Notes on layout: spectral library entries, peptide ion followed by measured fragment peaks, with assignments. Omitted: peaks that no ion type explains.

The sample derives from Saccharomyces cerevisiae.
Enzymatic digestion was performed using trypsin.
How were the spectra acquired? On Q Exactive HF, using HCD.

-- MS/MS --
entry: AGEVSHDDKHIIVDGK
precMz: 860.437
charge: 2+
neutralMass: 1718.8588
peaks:
110.072 / 0.16 immonium H
129.066 / 0.15 b2
129.102 / 0.20 y1-H2O
147.113 / 0.10 y1
186.124 / 0.11 y2-H2O
204.134 / 0.89 y2
225.098 / 0.07 internal SH
258.109 / 0.60 b3
301.150 / 0.08 y3-H2O
319.161 / 1.00 y3
329.182 / 0.13 a4
357.177 / 0.11 b4
400.219 / 0.09 y4-H2O
418.229 / 0.87 y4
444.209 / 0.07 b5
455.154 / 0.06 internal SHDD
529.736 / 0.16 b10-H2O 2+
531.315 / 0.66 y5
538.742 / 0.15 b10 2+
563.257 / 0.11 b6-H2O
595.284 / 0.43 b11 2+
638.836 / 0.25 y11 2+
644.398 / 0.24 y6
651.826 / 0.36 b12 2+
673.349 / 0.06 y12-H2O 2+
682.352 / 0.36 y12 2+
696.295 / 0.24 b7
701.361 / 0.26 b13 2+
731.886 / 0.22 y13 2+
758.874 / 0.58 b14 2+
781.459 / 0.25 y7
787.388 / 0.14 b15 2+
811.322 / 0.40 b8
851.432 / 0.46 parent-H2O 2+
909.552 / 0.23 y8
939.417 / 0.25 b9
1024.579 / 0.17 y9
1058.465 / 0.45 b10-H2O
1139.607 / 0.25 y10
1161.565 / 0.15 a11
1189.561 / 0.40 b11
1276.666 / 0.20 y11
1302.645 / 0.37 b12
1363.698 / 0.23 y12
1401.713 / 0.24 b13
1516.739 / 0.13 b14
ID confidence: confident

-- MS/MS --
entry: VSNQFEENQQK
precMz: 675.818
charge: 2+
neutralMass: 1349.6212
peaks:
129.102 / 0.84 y1-H2O
130.087 / 0.26 y1-NH3
147.113 / 0.47 y1
159.113 / 0.19 a2
187.108 / 0.18 b2
257.162 / 0.13 y2-H2O
258.145 / 0.27 y2-NH3
275.171 / 0.25 y2
330.140 / 0.14 internal SNQ
386.204 / 0.13 y3-NH3
429.214 / 0.34 b4
516.745 / 0.12 y8-H2O 2+
517.276 / 0.28 y4
646.316 / 0.42 y5
757.349 / 0.18 y6-H2O
758.335 / 0.11 y6-NH3
775.360 / 0.72 y6
905.398 / 0.13 y7-NH3
922.428 / 1.00 y7
1033.461 / 0.24 y8-NH3
1050.491 / 0.16 y8
1164.530 / 0.15 y9
1251.559 / 0.15 y10
ID confidence: confident

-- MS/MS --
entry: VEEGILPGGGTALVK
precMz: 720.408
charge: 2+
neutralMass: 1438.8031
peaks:
229.118 / 0.22 b2
300.155 / 0.12 internal EGI
316.114 / 0.08 internal EEG
358.160 / 0.04 b3
400.235 / 0.07 y9 2+
415.181 / 0.13 b4
429.198 / 0.09 internal EEGI
430.298 / 0.03 y4
441.208 / 0.05 internal PGGGTA
500.272 / 0.13 a5
528.265 / 0.10 b5
645.396 / 0.03 y7
781.461 / 0.04 y9-H2O
799.467 / 1.00 y9
912.551 / 0.30 y10
1025.632 / 0.03 y11
1082.655 / 0.07 y12
1211.701 / 0.05 y13
ID confidence: confident

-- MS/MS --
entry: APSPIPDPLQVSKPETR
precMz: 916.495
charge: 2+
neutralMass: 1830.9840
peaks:
141.102 / 0.10 a2
169.097 / 0.12 b2
175.119 / 0.16 y1
256.129 / 0.12 b3
276.167 / 0.11 y2
353.185 / 0.11 b4
395.232 / 0.09 internal PSPI
423.228 / 0.09 internal PIPD
438.272 / 0.28 a5
466.268 / 0.24 b5
502.264 / 0.22 y4
577.832 / 0.32 y10 2+
678.349 / 0.18 b7
683.871 / 0.69 y12 2+
717.393 / 0.15 y6
788.939 / 0.23 y14 2+
816.467 / 0.11 y7
832.459 / 0.09 y15 2+
880.983 / 0.10 y16 2+
1154.655 / 0.82 y10
1366.735 / 1.00 y12
1576.874 / 0.08 y14
1663.897 / 0.09 y15
ID confidence: fairly confident

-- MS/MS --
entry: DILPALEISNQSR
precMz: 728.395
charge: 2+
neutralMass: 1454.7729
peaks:
141.102 / 0.17 internal PA-CO
169.097 / 0.30 internal PA
175.119 / 0.09 y1
183.150 / 0.14 internal LP-CO
201.124 / 0.50 a2
211.144 / 0.10 internal LP
215.139 / 0.09 internal LE-CO
229.118 / 0.49 b2
243.133 / 0.09 internal LE
282.181 / 0.17 internal LPA
342.206 / 0.06 b3
411.224 / 0.17 internal PALE
504.256 / 0.08 y4
557.797 / 0.40 y10 2+
591.284 / 0.30 y5
614.338 / 0.09 y11 2+
704.372 / 0.33 y6
833.414 / 0.41 y7
946.496 / 0.35 y8
1017.530 / 0.25 y9
1114.588 / 1.00 y10
ID confidence: confident